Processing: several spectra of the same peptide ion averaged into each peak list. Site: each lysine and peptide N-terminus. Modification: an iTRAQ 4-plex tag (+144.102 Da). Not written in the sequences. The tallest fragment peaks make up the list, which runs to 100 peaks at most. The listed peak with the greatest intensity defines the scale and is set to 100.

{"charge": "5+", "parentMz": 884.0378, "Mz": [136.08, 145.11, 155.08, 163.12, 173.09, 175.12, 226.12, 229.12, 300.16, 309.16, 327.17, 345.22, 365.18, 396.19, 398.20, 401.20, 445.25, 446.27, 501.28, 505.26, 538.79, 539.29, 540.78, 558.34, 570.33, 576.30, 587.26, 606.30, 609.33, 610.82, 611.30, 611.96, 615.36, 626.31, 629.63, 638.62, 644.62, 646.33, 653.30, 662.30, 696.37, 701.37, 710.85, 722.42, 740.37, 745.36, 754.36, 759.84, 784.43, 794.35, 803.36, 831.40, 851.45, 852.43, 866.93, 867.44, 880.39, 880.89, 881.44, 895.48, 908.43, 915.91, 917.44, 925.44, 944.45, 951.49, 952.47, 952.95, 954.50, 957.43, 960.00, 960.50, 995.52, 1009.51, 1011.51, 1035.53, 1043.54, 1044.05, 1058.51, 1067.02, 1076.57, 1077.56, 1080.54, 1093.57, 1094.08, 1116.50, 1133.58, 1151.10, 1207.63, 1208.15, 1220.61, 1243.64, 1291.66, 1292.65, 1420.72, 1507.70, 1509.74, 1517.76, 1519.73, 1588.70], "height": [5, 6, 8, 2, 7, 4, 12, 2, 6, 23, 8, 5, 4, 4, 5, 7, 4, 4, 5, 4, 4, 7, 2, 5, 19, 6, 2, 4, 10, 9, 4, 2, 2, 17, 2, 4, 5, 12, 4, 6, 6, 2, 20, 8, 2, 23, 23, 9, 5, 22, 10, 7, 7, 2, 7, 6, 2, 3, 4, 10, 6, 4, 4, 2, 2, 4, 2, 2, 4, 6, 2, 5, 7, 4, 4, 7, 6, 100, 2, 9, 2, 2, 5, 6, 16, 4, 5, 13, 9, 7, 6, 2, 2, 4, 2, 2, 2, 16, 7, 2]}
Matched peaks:
- y1 +R, 175.12
- y3 +GL, 345.22
- y4 +T, 446.27
- y5 +Y, 609.33
- y6 +L, 722.42
- y7 +E, 851.45
- y9 +PQ, 1076.57
- y9^2, 538.79
- y10 +G, 1133.58
- y11 +S, 1220.61
- y11^2, 610.82
- y12 +A, 1291.66
- y12^2, 646.33
- y13 +E, 1420.72
- y13^2, 710.85
- y14 +P, 1517.76
- y15^2 +K, 895.48
- y16^2 +E, 960.00
- y17^2 +A, 995.52
- y18^2 +P, 1044.05
- y18^3, 696.37
- y19^2 +V, 1093.57
- y20^2 +D, 1151.10
- y21^2 +L, 1207.63
- b3 +NSV, 445.25
- b4 +L, 558.34
- b5 +G, 615.36
- b7 +HE, 881.44
- b8 +Q, 1009.51
- b8^2, 505.26
- b9 +A, 1080.54
- b9^2, 540.78
- b10^2 +A, 576.30
- b14^2, 803.36
- b16^2 +PG, 880.39
- b17^2 +A, 915.91
- b20^2 +TAL, 1058.51
- y16-NH3^2, 951.49
- y18-NH3^2, 1035.53
- b11-NH3^2, 611.30
- b12-NH3, 1292.65
- b14-H3PO4, 1507.70
- b14-NH3, 1588.70
- b14-H3PO4^2, 754.36
- b14-H2O^2, 794.35
- b16-H3PO4^2, 831.40
- b17-H3PO4^2, 866.93
- b18-H3PO4^2, 917.44
- b18-H2O^2, 957.43
- b19-H3PO4^2, 952.95
- b21-H3PO4^2, 1067.02
- int(PG), 155.08
- int(AT), 173.09
- int(PQ), 226.12
- int(LD), 229.12
- int(ALD), 300.16
- int(PGAT), 327.17
- int(PGATA), 398.20
- int(TALD), 401.20
- int(PAEK), 570.33
- Imm-Y, 136.08
- tag ion, 145.11
- b17-H3PO4^2 iso1, 867.44
- b16^2 iso1, 880.89
- y16^2 iso1, 960.50
- y9 iso1, 1077.56
- y19^2 iso1, 1094.08
- y21^2 iso1, 1208.15
Possible peptides:
1. NSVLGHEQAASAES[+79.9663]PGATALDVPAEKPEASGPQELYTGLR	tentative, 60%
2. NSVLGHEQAAS[+79.9663]AESPGATALDVPAEKPEASGPQELYTGLR	speculative, 35%
From protein: Sulfhydryl oxidase 1 (Qsox1, Q8BND5)

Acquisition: The sample was sourced from Mus musculus. Peptide fragmentation: HCD.